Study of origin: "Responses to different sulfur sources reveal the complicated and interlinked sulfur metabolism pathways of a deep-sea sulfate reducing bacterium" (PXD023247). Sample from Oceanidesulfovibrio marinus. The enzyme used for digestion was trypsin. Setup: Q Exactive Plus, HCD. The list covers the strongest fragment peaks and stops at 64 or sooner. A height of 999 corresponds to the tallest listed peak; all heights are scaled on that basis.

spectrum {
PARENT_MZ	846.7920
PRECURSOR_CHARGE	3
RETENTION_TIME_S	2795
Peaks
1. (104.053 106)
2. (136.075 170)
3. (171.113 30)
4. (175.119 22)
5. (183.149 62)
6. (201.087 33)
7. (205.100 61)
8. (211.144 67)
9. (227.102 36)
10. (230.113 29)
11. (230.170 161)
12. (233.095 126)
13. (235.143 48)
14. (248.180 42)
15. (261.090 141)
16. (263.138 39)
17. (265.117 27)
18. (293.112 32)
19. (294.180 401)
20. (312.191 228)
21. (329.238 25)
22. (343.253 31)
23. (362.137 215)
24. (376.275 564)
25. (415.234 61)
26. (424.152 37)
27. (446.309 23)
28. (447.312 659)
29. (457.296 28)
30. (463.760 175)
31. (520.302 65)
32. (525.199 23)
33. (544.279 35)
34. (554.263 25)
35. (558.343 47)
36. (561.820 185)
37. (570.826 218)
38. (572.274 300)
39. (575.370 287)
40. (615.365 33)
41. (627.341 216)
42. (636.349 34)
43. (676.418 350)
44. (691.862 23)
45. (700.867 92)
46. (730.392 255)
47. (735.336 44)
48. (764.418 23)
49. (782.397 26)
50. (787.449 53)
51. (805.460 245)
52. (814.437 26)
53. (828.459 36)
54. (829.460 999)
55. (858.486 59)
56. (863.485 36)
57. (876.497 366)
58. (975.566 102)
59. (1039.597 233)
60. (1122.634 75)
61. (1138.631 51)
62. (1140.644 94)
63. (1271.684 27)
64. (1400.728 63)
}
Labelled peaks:
ion	m/z
y1	376.275
y2	447.312
y3	575.370
y4	676.418
y5	805.460
y6	876.497
y7	975.566
y8	1138.631
b1	329.238
b2	457.296
b4	615.365
b5	730.392
b6	829.460
b8	1039.597
b9	1140.644
b10	1271.684
b11	1400.728
y3-NH3	558.343
y5-H2O	787.449
y6-H2O	858.486
b9-H2O	1122.634
internal VA	171.113
internal PI-CO	183.149
internal AE	201.087
internal TM-CO	205.100
internal PI	211.144
internal TQ	230.113
internal TM	233.095
internal YV-CO	235.143
internal ME	261.090
internal YV	263.138
internal EY-CO	265.117
internal EY	293.112
internal PIT-H2O	294.180
internal PIT	312.191
internal TME	362.137
internal MEY	424.152
internal TMEY	525.199
internal PITME	572.274
internal PITMEY	735.336
imm. M	104.053
imm. Y	136.075
cleaved tag	230.170
Proposed peptide: [TMT6plex]-VQSADVPITMEYVAETQAK[TMT6plex], 99%
Mass error: +3.5 ppm | Explained intensity: 83% | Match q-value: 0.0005 | Organism: Oceanidesulfovibrio marinus | Measured neutral mass: 2537.354 Da | Stretches of unproven order: S3-A4, P7-I8